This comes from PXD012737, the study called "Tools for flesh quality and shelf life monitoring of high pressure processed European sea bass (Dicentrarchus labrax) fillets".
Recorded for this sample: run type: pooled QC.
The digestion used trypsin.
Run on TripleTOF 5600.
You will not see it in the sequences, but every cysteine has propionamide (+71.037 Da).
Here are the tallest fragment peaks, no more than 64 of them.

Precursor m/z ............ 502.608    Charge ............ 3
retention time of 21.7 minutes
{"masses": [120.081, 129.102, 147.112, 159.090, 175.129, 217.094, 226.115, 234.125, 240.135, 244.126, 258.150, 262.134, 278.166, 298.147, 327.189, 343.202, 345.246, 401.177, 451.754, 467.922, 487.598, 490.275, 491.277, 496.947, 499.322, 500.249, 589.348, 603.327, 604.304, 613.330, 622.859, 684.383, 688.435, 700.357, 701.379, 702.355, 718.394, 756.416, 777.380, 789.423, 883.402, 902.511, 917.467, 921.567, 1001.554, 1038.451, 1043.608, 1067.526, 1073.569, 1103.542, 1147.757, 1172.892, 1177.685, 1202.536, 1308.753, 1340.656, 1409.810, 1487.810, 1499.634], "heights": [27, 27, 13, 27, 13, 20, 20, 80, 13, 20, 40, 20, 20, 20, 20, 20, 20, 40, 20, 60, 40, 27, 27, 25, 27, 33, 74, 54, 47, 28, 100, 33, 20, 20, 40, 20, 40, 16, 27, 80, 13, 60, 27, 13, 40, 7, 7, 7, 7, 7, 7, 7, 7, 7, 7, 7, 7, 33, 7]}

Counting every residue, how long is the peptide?
The peptide is 12 residues long.

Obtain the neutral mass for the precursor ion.
(m/z − 1.00728) × 3 = 1504.802 Da.

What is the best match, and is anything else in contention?
NFDKVLAEWKQK [0.99]

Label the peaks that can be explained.
y10^2 (622.86); a2 (234.13); y6 (789.42); y4 (589.35); y7 (902.51); b5 (604.30); y5 (718.39); int. LAEW (500.25); imm. F (120.08); y1-18 (129.10); imm. W (159.09); b8 (917.47); b6-17 (700.36); y7^2 (451.75); y1 (147.11); b9 (1103.54)